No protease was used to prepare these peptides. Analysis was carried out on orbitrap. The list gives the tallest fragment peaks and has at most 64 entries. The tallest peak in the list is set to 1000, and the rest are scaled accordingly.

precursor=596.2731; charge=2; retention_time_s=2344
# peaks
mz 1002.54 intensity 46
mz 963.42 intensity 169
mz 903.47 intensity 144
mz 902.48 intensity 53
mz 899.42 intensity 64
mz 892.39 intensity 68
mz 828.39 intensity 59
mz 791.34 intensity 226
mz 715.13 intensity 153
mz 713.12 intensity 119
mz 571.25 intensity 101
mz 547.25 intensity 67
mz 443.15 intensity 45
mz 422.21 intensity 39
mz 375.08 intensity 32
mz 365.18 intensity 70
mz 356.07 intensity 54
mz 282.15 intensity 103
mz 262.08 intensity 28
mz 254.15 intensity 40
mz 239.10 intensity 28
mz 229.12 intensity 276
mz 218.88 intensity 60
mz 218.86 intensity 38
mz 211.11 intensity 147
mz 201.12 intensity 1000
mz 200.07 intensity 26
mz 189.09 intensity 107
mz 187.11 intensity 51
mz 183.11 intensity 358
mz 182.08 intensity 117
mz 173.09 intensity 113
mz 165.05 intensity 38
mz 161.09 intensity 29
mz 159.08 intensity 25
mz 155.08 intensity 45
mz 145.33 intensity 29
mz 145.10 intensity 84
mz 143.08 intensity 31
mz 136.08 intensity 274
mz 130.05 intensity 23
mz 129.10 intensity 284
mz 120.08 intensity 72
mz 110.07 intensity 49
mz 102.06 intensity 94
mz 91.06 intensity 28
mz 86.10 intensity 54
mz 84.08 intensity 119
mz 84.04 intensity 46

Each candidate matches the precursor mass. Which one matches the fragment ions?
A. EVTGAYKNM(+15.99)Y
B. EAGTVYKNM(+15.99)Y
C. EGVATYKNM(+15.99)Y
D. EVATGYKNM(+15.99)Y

Best fit: D
The matched b and y ions number 5 for A, 3 for B, 3 for C and 7 for D.

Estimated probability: 0.99
Identified fragments:
201.12,a2
229.12,b2
136.08,Imm-Y
791.34,y6
963.42,y8
211.11,b2-18
84.08,Imm-K-17
182.08,y1
173.09,internal AT
282.15,b3-18
571.25,y4
102.06,a1
145.10,internal AT-28
892.39,y7
828.39,y7-64
84.04,Imm-E-18
443.15,y3
155.08,internal AT-18
262.08,internal NM(+15.99)
159.08,internal TG